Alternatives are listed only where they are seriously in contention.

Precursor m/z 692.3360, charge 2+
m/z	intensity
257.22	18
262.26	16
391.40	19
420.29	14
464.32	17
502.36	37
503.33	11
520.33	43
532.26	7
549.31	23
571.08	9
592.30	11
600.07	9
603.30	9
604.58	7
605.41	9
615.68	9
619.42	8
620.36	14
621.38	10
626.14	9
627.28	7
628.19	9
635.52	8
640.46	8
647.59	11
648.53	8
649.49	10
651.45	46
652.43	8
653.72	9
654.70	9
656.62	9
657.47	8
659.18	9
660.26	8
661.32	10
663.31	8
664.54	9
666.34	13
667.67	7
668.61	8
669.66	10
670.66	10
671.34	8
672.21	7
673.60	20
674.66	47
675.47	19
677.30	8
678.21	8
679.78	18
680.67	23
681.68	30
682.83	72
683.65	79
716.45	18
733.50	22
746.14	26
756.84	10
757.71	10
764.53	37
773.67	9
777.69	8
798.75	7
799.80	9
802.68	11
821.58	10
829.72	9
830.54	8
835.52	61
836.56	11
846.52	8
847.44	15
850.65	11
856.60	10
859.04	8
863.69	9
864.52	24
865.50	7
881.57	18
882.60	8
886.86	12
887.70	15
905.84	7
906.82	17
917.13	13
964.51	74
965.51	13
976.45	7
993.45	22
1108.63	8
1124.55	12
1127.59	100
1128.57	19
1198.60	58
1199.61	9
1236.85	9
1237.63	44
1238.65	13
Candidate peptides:
  NAAYEALMEMIK: 0.99
Mods: none | Calculated monoisotopic mass: 1382.6574 Da | Precursor error: +0.0 ppm | Matched intensity: 53% | Bond coverage: 11 of 11 | Order not shown by the fragments: none
Annotated peaks: y3 = 391.40; y4 = 520.33; y5 = 651.45; y6 = 764.53; y7 = 835.52; y8 = 964.51; y9 = 1127.59; y10 = 1198.60; y10++ = 600.07; y11++ = 635.52; b3 = 257.22; b4 = 420.29; b5 = 549.31; b6 = 620.36; b7 = 733.50; b8 = 864.52; b9 = 993.45; b10 = 1124.55; b11 = 1237.63; y4-H2O = 502.36; b5-NH3 = 532.26; b6-NH3 = 603.30; b7-NH3 = 716.45; b8-H2O = 846.52; b8-NH3 = 847.44; b9-NH3 = 976.45; precursor-H2O++ = 683.65; y4-H2O M+1 = 503.33; y5 M+1 = 652.43; y7 M+1 = 836.56; b8 M+1 = 865.50; y8 M+1 = 965.51; y9 M+1 = 1128.57; y10 M+1 = 1199.61; b11 M+1 = 1238.65

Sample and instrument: The sample material stems from Magallana gigas. Recorded for this sample: material: gill mitochondria; extract: phosphoprotein-enriched mitochondrial proteins. The proteins underwent trypsin digestion. Fragment masses are of low resolution, good to about 0.5 m/z.